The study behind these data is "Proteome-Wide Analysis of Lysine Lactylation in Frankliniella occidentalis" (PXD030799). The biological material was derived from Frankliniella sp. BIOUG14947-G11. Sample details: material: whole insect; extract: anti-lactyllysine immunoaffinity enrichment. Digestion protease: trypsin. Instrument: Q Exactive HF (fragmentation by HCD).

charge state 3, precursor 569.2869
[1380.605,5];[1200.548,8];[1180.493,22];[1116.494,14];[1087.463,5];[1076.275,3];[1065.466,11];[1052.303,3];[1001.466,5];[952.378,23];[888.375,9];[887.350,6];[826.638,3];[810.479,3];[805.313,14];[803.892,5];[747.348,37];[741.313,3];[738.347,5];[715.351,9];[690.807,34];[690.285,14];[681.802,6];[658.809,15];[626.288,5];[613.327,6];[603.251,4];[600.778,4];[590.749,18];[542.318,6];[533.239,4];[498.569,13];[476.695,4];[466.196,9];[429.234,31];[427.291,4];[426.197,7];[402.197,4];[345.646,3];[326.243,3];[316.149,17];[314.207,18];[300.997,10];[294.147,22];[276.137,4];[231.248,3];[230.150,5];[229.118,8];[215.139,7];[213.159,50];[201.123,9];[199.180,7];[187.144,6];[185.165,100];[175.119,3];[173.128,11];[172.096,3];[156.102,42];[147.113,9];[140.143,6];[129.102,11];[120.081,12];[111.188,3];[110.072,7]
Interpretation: VIIK[+72.0211]DIFDSHGDM[+15.9949]K - high
Elemental formula: C75H120N18O25S; Neutral mass: 1704.839 Da; Stretches of unproven order: G11-D12
Fragment annotation:
[1380.605,5] y11;[1200.548,8] none;[1180.493,22] y10;[1116.494,14] y10-64;[1087.463,5] none;[1076.275,3] none;[1065.466,11] y9;[1052.303,3] none;[1001.466,5] y9-64;[952.378,23] y8;[888.375,9] none;[887.350,6] none;[826.638,3] none;[810.479,3] none;[805.313,14] y7;[803.892,5] y13^2;[747.348,37] y12^2;[741.313,3] y7-64;[738.347,5] y12-18^2;[715.351,9] y12-64^2;[690.807,34] y11^2;[690.285,14] y6;[681.802,6] y11-18^2;[658.809,15] y11-64^2;[626.288,5] y6-64;[613.327,6] none;[603.251,4] y5;[600.778,4] none;[590.749,18] y10^2;[542.318,6] int. IIK[+72.0211]D;[533.239,4] y9^2;[498.569,13] y12^3;[476.695,4] y8^2;[466.196,9] y4;[429.234,31] int. IK[+72.0211]D;[427.291,4] int. IIK[+72.0211];[426.197,7] none;[402.197,4] y4-64;[345.646,3] y6^2;[326.243,3] b3;[316.149,17] int. K[+72.0211]D;[314.207,18] int. IK[+72.0211];[300.997,10] none;[294.147,22] y2;[276.137,4] y2-18;[231.248,3] none;[230.150,5] y2-64;[229.118,8] int. DI;[215.139,7] none;[213.159,50] b2;[201.123,9] int. DI-28;[199.180,7] none;[187.144,6] none;[185.165,100] a2;[175.119,3] none;[173.128,11] none;[172.096,3] none;[156.102,42] none;[147.113,9] y1;[140.143,6] none;[129.102,11] y1-18;[120.081,12] imm. F;[111.188,3] none;[110.072,7] imm. H